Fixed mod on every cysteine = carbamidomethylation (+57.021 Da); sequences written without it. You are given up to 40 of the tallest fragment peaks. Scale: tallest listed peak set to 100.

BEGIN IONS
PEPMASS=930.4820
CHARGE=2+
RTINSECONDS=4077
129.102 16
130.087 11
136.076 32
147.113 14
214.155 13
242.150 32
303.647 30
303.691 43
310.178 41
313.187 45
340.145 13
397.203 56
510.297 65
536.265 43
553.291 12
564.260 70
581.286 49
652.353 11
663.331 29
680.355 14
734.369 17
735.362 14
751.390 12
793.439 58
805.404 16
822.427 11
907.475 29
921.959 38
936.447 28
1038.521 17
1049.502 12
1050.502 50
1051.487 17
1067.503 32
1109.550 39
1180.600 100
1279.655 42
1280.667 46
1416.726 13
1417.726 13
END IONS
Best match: QLAMHVAAMNPSVLSYK
Match probability: 0.99
Modified residues: none | Theoretical neutral mass: 1858.9434 Da | Bond coverage: 13 of 16 | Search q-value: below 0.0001 | Observed mass: 1858.949 Da | Residues the ladder does not order: Q1-L2, P11-V13
Peak identities:
129.102 y1-H2O
130.087 y1-NH3
136.076 Imm-Y
147.113 y1
214.155 a2
242.150 b2
310.178 y2
313.187 b3
340.145 int AMH
397.203 y3
510.297 y4
553.291 a5
564.260 b5-NH3
581.286 b5
663.331 b6-NH3
680.355 b6
734.369 b7-NH3
751.390 b7
793.439 y7
805.404 b8-NH3
822.427 b8
907.475 y8
921.959 parent-NH3++
936.447 b9-NH3
1038.521 y9
1049.502 b10-H2O
1050.502 b10-NH3
1067.503 b10
1109.550 y10
1180.600 y11
1279.655 y12
1280.667 y12 iso1
1416.726 y13
1417.726 y13 iso1

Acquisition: Sample from Streptococcus mutans serotype C. Experimental condition: material: cytoplasmic membrane; medium: Terleckyj defined medium; genotype: wild type. The digesting enzyme was trypsin. Mass spectrometer: Q Exactive HF.